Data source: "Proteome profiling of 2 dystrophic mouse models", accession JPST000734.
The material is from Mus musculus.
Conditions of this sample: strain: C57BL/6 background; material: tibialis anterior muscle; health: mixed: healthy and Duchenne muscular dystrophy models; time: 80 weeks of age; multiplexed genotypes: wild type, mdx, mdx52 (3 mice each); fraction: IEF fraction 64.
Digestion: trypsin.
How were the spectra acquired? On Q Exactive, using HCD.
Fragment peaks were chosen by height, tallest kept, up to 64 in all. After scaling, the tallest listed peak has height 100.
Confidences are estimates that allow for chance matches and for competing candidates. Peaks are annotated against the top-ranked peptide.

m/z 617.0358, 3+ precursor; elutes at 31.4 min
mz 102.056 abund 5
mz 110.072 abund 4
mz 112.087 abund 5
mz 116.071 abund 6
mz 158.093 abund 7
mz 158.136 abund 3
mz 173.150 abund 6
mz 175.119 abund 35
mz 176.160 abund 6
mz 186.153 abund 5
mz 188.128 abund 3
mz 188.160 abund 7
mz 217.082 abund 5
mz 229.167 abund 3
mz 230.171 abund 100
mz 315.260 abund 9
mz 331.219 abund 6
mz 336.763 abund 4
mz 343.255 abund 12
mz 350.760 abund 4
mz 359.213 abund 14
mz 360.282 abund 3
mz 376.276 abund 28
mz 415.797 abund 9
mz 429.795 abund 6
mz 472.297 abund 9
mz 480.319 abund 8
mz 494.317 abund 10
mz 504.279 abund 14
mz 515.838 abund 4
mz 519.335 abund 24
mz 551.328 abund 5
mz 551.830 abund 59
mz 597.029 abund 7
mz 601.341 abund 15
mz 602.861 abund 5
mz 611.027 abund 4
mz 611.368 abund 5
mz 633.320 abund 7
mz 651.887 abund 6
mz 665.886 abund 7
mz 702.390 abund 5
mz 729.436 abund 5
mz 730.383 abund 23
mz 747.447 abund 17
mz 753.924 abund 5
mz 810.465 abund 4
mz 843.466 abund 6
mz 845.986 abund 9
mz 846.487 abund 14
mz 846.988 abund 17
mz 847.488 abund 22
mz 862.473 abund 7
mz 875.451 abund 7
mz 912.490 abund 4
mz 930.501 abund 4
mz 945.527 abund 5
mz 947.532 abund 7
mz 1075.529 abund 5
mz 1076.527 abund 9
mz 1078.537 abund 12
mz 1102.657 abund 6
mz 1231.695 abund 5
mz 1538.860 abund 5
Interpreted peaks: 376.276 [y1] | 519.335 [y2] | 747.447 [y4] | 862.473 [y5] | 753.924 [y9++] | 343.255 [b1] | 350.760 [b2++] | 429.795 [b4++] | 494.317 [b5++] | 1102.657 [b6] | 551.830 [b6++] | 1231.695 [b7] | 665.886 [b8++] | 729.436 [y4-H2O] | 1075.529 [y7-NH3] | 315.260 [a1] | 611.027 [parent-H2O+++] | 102.056 [immonium E] | 230.171 [intact tag]
Shortlist:
- [TMT6plex]-LK[TMT6plex]GTEDEVE[Methyl]K[TMT6plex] (fairly confident, 90%)
Molecular formula: C73[13C]12H144N15[15N]3O26 | Precursor mass error: +2.3 ppm | Bonds covered: 8 of 9 | Protein: Tropomyosin beta chain (Tpm2, P58774) | Protein positions: 50-59 | Species: Mus musculus